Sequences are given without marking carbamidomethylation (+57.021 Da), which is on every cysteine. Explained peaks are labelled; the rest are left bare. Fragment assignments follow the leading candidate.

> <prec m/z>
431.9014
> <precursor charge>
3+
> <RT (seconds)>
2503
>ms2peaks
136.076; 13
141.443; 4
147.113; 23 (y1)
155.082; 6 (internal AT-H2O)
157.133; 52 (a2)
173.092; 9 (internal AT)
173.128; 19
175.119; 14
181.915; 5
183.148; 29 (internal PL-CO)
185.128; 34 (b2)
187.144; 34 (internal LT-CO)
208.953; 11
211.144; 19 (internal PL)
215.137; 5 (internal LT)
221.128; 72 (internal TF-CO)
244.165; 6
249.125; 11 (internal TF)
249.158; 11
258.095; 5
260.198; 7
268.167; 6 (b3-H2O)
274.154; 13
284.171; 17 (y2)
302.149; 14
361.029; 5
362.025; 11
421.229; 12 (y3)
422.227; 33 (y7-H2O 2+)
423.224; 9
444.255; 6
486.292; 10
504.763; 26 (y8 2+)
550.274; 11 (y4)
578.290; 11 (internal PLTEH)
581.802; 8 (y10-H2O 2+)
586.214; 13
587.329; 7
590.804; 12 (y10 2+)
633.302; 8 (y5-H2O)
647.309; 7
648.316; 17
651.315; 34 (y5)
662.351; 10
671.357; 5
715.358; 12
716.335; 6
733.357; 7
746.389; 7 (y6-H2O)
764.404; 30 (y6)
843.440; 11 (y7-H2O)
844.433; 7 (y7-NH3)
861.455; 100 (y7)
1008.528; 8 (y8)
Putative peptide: LATFPLTEHHK, 0.99
Formula: C60H92N16O16 | Backbone bonds with an ion: 10 of 10 | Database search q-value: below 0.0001 | Measured neutral mass: 1292.682 Da | Stretches of unproven order: none

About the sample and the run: The sample under study is from Cricetulus griseus. Sample details: strain: CHO-K1 (monoclonal antibody producing); material: cells; medium: SFM-II; treatment: temperature shift to 31 °C. Protein digestion was performed with trypsin. The mass spectrometer used was Orbitrap Eclipse, with HCD as the fragmentation method.